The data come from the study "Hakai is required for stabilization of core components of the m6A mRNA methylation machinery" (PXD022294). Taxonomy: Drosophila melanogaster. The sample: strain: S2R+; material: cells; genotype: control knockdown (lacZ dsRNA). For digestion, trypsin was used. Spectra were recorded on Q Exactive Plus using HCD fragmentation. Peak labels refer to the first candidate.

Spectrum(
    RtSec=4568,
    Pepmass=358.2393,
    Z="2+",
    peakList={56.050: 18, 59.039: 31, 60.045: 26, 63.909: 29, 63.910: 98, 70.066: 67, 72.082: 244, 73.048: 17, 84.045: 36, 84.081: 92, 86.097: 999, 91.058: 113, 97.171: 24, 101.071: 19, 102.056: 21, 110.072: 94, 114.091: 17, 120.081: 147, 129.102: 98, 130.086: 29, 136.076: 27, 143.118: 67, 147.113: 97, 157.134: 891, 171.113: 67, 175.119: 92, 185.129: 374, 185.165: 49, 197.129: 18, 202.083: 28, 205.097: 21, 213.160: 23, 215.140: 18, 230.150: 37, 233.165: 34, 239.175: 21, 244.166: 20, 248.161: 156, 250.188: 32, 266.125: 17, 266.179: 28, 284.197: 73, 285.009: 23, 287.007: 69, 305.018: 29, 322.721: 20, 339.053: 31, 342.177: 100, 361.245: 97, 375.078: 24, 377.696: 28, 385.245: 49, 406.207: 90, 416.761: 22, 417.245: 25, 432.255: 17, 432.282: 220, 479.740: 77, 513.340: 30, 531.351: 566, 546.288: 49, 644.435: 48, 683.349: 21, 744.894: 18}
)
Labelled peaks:
| m/z | ion |
|---|---|
| 147.113 | y_1 +K |
| 248.161 | y_2 +T |
| 361.245 | y_3 +L |
| 432.282 | y_4 +A |
| 531.351 | y_5 +V |
| 266.179 | y_5(2+) |
| 644.435 | y_6 +L |
| 322.721 | y_6(2+) |
| 185.129 | b_2 +AL |
| 284.197 | b_3 +V |
| 129.102 | y_1-H2O |
| 130.086 | y_1-NH3 |
| 230.150 | y_2-H2O |
| 513.340 | y_5-H2O |
| 157.134 | a_2 |
| 143.118 | internal VA-CO |
| 171.113 | internal VA |
| 185.165 | internal LV-CO |
| 197.129 | internal LT-H2O |
| 213.160 | internal LV |
| 215.140 | internal LT |
| 385.245 | internal VALT |
| 72.082 | imm(V) |
| 84.081 | imm(K-NH3) |
| 86.097 | imm(L/I) |
ID: ALVALTK (99%)
Modifications: none; Precursor mass error: +0.1 ppm; Explained intensity: 72%; Bond coverage: 6 of 6; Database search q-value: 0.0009; Neutral mass: 714.464 Da; Stretches of unproven order: none